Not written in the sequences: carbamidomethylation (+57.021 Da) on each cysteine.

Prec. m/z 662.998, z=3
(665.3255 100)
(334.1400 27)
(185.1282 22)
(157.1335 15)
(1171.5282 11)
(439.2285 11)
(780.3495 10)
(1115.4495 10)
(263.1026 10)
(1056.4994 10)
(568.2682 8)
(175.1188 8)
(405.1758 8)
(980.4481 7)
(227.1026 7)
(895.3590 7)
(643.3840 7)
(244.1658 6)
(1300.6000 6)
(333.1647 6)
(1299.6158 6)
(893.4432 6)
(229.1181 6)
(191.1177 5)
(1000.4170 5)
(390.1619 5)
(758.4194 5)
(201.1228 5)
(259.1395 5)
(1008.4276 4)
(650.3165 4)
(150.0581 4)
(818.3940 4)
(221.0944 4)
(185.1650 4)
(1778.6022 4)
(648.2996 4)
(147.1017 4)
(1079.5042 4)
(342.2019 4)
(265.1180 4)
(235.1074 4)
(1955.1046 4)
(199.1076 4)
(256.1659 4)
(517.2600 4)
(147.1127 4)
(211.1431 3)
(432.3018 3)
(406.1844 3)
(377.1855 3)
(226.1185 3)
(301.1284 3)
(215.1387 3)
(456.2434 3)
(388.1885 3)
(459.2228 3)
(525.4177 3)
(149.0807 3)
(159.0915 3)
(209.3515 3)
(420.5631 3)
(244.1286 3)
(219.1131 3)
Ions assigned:
  175.1188 y1 +R
  439.2285 y3 +YT
  568.2682 y4 +E
  665.3255 y5 +P
  333.1647 y5++
  780.3495 y6 +D
  893.4432 y7 +L
  1056.4994 y8 +Y
  1171.5282 y9 +D
  1299.6158 y10 +K
  650.3165 y10++
  185.1282 b2 +LA
  256.1659 b3 +A
  259.1395 y2-NH3
  648.2996 y5-NH3
  157.1335 a2
  191.1177 internal-AF-CO
  199.1076 internal-PE-CO
  201.1228 internal-LD-CO
  219.1131 internal-AF
  227.1026 internal-PE
  229.1181 internal-LD
  235.1074 internal-FD-CO
  244.1286 internal-KD
  263.1026 internal-FD
  265.1180 internal-YT
  334.1400 internal-AFD
  405.1758 internal-AAFD
Best match: LAAFDAVKDYLDPEYTR
P(correct): 0.99
Also possible: n/a
Modified residues: none; Intensity explained: 67%; Bonds covered: 11 of 16; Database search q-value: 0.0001; Source protein: Ribose-5-phosphate isomerase (MMYC01_205632, A0A175W6Y1); Location: 25-41; Neutral mass: 1985.972 Da

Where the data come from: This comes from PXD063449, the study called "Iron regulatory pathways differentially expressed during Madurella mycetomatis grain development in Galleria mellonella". Source organism: Madurella mycetomatis. Sample conditions: strain: MM55; material: mycelia; treatment: iron limitation; time: 7 days; medium: iron-deplete yeast nitrogen base with glucose and glutamine, pH 6.5; extract: SDS lysate, FASP tryptic digest. The proteins had been digested by trypsin. The instrument was Q Exactive, and the fragmentation method was HCD.